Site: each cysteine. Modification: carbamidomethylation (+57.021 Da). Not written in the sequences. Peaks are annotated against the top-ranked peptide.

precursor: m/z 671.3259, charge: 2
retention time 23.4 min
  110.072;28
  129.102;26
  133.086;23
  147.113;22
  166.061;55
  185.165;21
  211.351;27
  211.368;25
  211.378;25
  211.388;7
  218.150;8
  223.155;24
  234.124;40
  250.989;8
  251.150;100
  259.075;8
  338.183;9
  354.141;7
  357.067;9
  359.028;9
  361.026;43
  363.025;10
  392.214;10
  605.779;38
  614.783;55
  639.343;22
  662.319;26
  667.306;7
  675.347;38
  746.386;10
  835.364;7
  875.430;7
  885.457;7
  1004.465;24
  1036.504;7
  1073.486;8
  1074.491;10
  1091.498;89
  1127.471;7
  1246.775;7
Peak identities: imm. H 110.072 | y1-H2O 129.102 | y1 147.113 | y2 218.150 | a2 223.155 | b2 251.150 | b3 338.183 | int HSE 354.141 | y4 392.214 | y11-H2O++ 605.779 | y11++ 614.783 | precursor-H2O++ 662.319 | b6 667.306 | y6 675.347 | y7 746.386 | y8 875.430 | y9 1004.465 | y10-H2O 1073.486 | y10-H2O isotope 1074.491 | y10 1091.498
Call: IHSEEAPWSSAK [near certain, 99%]
Mass error: +0.9 ppm | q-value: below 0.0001 | Organism: Cupriavidus necator | Neutral mass: 1340.637 Da | Order not shown by the fragments: P7-W8

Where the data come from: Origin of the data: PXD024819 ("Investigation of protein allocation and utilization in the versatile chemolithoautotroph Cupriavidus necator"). The sample was obtained from Cupriavidus necator H16. Recorded for this sample: strain: H16 (DSM 428); genome: GCA_000009285.2; material: whole cells; setting: chemostat steady state; medium: minimal medium, ammonium limitation (fructose carbon source); dilution rate: 0.25 per hour. Proteins were subjected to digestion with trypsin. The mass spectrometer used was Q Exactive HF, with HCD as the fragmentation method.